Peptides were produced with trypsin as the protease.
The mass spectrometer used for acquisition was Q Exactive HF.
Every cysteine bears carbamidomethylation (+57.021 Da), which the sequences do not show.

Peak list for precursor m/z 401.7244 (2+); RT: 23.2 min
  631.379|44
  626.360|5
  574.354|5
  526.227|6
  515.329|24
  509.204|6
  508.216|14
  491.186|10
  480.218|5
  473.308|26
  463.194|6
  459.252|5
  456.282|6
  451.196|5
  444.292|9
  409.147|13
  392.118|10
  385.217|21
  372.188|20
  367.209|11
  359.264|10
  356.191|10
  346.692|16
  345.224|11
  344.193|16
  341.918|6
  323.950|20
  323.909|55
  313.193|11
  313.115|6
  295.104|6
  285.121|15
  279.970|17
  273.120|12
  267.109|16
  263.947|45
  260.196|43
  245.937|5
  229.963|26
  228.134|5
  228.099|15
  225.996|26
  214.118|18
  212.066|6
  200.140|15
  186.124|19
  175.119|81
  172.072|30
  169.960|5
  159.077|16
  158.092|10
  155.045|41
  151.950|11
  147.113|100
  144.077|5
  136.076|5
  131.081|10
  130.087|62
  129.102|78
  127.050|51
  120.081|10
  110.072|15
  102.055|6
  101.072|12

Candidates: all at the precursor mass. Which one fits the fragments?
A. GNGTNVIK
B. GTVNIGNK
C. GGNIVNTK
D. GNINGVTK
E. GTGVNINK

A fits best. Matches (b and y ions) = 7 for A, 3 for B, 2 for C, 3 for D and 2 for E.

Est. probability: 0.99
Identified fragments: y1 (147.113); y2 (260.196); y3 (359.264); y4 (473.308); y5 (574.354); y6 (631.379); b2 (172.072); y1-H2O (129.102); y1-NH3 (130.087); y4-NH3 (456.282); b2-NH3 (155.045); b3-NH3 (212.066); b4-NH3 (313.115); b6-NH3 (526.227); a2 (144.077); int. NGT (273.120); int. GTNV (372.188)